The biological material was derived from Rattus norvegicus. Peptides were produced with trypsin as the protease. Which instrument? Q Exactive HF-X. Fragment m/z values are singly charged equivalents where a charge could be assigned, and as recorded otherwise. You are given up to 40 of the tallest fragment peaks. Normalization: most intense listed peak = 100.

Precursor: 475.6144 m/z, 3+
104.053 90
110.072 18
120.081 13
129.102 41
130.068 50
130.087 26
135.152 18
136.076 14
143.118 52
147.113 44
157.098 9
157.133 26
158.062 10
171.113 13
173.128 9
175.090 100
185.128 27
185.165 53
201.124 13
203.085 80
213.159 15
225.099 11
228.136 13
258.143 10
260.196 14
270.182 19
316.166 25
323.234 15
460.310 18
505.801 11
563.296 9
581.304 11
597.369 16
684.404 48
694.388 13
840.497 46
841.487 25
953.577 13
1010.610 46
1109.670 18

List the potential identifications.
MALVGLGVSHSILK (99%)

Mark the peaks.
| m/z | ion |
|---|---|
| 147.113 | y(1) |
| 260.196 | y(2) |
| 460.310 | y(4) |
| 597.369 | y(5) |
| 684.404 | y(6) |
| 840.497 | y(8) |
| 953.577 | y(9) |
| 1010.610 | y(10) |
| 505.801 | y(10)++ |
| 1109.670 | y(11) |
| 203.085 | b(2) |
| 316.166 | b(3) |
| 129.102 | y(1)-H2O |
| 130.087 | y(1)-NH3 |
| 175.090 | a(2) |
| 143.118 | int. GL-CO |
| 157.098 | int. VG |
| 157.133 | int. AL-CO |
| 171.113 | int. GL |
| 173.128 | int. SI-CO |
| 185.128 | int. AL |
| 185.165 | int. LV-CO |
| 201.124 | int. SI |
| 213.159 | int. LV |
| 225.099 | int. SH |
| 228.136 | int. GLG |
| 270.182 | int. LVG |
| 104.053 | immonium M |
| 110.072 | immonium H |

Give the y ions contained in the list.
y1, y2, y4, y5, y6, y8, y9, y10 and y11.

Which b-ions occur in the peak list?
b2 and b3.

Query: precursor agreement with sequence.
The calculated m/z equals 475.6146; accordingly, the error equals -0.5 ppm.